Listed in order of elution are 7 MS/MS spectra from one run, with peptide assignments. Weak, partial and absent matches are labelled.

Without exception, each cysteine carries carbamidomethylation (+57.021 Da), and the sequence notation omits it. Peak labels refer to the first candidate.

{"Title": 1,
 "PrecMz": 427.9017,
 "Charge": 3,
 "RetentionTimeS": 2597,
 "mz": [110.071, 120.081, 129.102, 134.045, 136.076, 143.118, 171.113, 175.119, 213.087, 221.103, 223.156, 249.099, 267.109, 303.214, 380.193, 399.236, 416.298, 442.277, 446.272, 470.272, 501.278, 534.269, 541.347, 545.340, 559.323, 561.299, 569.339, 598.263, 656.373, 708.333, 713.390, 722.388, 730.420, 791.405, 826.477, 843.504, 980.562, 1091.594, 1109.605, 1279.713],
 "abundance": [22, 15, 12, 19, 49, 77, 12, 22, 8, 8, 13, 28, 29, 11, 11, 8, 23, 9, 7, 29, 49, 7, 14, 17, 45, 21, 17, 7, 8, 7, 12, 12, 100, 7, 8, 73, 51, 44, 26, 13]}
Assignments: 175.119 y1 | 399.236 b3 | 442.277 a4 | 470.272 b4 | 501.278 y4 | 541.347 a5 | 569.339 b5
Putative peptide: RLEAVPDPQTR [fairly confident]

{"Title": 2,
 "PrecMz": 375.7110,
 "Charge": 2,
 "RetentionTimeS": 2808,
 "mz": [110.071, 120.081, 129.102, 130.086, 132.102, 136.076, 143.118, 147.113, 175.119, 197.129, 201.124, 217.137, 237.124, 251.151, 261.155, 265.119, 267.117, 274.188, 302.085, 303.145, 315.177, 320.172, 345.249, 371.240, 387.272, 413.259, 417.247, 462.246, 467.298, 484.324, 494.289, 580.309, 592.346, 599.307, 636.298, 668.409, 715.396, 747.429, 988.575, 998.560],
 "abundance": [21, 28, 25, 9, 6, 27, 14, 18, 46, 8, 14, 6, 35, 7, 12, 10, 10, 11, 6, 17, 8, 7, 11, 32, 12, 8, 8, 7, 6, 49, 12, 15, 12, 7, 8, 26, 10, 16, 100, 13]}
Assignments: 120.081 imm F | 129.102 y1-H2O | 130.086 y1-NH3 | 147.113 y1 | 592.346 y6
Putative peptide: SAGALGFK [tentative]

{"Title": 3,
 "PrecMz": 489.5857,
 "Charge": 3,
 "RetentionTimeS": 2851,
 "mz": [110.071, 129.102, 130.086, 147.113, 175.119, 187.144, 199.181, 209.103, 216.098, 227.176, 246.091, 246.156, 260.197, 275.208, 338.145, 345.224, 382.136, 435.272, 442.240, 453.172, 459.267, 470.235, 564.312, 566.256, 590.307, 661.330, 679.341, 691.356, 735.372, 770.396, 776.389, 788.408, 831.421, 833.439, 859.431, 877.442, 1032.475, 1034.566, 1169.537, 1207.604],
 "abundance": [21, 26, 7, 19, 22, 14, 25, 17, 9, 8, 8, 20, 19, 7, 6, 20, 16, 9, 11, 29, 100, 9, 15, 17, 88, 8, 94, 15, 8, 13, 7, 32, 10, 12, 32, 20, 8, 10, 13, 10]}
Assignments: 110.071 imm H | 175.119 y1 | 199.181 a2 | 209.103 internal AH | 227.176 b2 | 246.091 internal MN | 246.156 y2 | 338.145 internal AHE | 345.224 y3 | 382.136 internal HED | 435.272 b4 | 442.240 y4-NH3 | 453.172 internal AHED | 459.267 y4 | 564.312 b5 | 590.307 y5 | 661.330 b6-H2O | 679.341 b6 | 691.356 y6 | 770.396 y7-H2O | 776.389 b7 | 788.408 y7 | 859.431 b8-H2O | 877.442 b8 | 1032.475 y9 | 1169.537 y10
Putative peptide: LLAHEDPTMNVAR [confident]

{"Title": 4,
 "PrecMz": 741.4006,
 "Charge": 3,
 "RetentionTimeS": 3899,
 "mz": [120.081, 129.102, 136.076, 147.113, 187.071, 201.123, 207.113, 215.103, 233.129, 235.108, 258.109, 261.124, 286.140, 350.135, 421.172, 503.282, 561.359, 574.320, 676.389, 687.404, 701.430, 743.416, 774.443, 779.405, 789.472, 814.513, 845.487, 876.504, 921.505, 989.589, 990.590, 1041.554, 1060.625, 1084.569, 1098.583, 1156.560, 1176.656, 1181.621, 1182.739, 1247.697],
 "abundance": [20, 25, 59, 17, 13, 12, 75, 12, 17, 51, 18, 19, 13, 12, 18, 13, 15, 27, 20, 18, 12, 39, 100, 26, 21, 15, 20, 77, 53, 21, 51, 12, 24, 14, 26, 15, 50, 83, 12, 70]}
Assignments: 120.081 imm F | 129.102 y1-H2O | 136.076 imm Y | 147.113 y1 | 201.123 y2-NH3 | 286.140 internal GDI | 503.282 y5 | 574.320 y6 | 687.404 y7 | 774.443 y8 | 921.505 y9 | 1084.569 y10 | 1181.621 y11
Putative peptide: GKPVLSASVNSPYFSIAGDIAK picked at isotope +1 [leaning]; alternatively GKPVLSASVN(deam)SPYFSIAGDIAK [doubtful]
Either deamidation, or the instrument picked a heavier isotope.

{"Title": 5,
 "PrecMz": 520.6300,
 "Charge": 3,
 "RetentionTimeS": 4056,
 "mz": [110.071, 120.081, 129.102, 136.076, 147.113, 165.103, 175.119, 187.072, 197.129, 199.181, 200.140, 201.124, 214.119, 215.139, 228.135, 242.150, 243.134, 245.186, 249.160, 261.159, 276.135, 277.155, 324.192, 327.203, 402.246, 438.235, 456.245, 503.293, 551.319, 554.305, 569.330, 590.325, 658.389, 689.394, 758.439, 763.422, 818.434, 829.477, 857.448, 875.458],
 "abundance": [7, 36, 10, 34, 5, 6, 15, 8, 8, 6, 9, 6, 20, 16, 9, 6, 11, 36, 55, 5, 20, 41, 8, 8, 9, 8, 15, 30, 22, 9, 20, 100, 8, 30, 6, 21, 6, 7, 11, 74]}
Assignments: 175.119 y1 | 187.072 internal GE | 200.140 internal NL-CO | 214.119 internal VN | 215.139 a2 | 228.135 internal NL | 243.134 b2 | 324.192 b3-H2O | 327.203 internal IVN | 402.246 y3 | 438.235 y8++ | 456.245 b4 | 503.293 y4 | 551.319 y10++ | 569.330 b5 | 590.325 y5 | 689.394 y6 | 818.434 y7 | 857.448 y8-H2O | 875.458 y8
Putative peptide: EIVNLIGEVSTQVR picked at isotope +3 [confident]

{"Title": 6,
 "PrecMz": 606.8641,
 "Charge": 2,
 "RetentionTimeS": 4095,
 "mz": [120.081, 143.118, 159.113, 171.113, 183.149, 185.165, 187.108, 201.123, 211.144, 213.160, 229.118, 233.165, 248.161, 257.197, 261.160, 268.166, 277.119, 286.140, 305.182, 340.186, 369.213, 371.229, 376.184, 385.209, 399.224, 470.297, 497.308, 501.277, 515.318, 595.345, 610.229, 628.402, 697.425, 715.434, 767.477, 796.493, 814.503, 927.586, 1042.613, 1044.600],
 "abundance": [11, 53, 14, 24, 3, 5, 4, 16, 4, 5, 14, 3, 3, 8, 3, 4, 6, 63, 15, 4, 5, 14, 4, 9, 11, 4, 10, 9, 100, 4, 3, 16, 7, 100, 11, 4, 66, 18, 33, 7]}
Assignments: 143.118 a2 | 159.113 internal VS-CO | 171.113 b2 | 183.149 internal LP-CO | 185.165 internal LV-CO | 187.108 internal VS | 201.123 internal SL | 211.144 internal LP | 213.160 internal LV | 229.118 internal ID | 248.161 y2 | 268.166 internal PLG | 286.140 b3 | 305.182 y3 | 369.213 internal PLGT | 371.229 a4 | 399.224 b4 | 497.308 y5-H2O | 515.318 y5 | 628.402 y6 | 697.425 y7-H2O | 715.434 y7 | 796.493 y8-H2O | 814.503 y8 | 927.586 y9 | 1042.613 y10
Putative peptide: GIDLVSLPLGTK [confident]

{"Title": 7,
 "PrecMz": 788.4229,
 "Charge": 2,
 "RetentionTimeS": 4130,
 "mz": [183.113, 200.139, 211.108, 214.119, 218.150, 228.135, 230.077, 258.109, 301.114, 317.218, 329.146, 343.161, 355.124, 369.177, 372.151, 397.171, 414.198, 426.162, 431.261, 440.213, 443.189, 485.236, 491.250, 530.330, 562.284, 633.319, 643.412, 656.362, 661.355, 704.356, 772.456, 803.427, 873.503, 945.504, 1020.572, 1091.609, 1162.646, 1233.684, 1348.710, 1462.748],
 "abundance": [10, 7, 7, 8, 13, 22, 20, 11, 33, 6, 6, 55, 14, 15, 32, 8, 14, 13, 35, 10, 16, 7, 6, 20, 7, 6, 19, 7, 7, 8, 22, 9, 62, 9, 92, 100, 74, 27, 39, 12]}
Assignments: 200.139 a2 | 211.108 b2-NH3 | 214.119 internal VN | 218.150 y2 | 228.135 b2 | 230.077 internal ND | 258.109 internal DAA | 301.114 internal NDA | 317.218 y3 | 329.146 internal DAAA | 343.161 b3 | 372.151 internal NDAA | 397.171 b4-NH3 | 414.198 b4 | 431.261 y4 | 485.236 b5 | 491.250 internal FTEL | 530.330 y5 | 643.412 y6 | 772.456 y7 | 873.503 y8 | 1020.572 y9 | 1091.609 y10 | 1162.646 y11 | 1233.684 y12 | 1348.710 y13 | 1462.748 y14
Putative peptide: INDAAAFTELVNVAK [confident]

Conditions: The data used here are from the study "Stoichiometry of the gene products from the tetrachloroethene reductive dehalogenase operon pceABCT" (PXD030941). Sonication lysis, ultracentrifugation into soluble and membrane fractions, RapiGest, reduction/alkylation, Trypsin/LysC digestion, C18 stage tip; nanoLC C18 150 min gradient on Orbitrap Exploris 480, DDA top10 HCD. Proteins were cut into peptides with trypsin. Instrument = Orbitrap Exploris 480.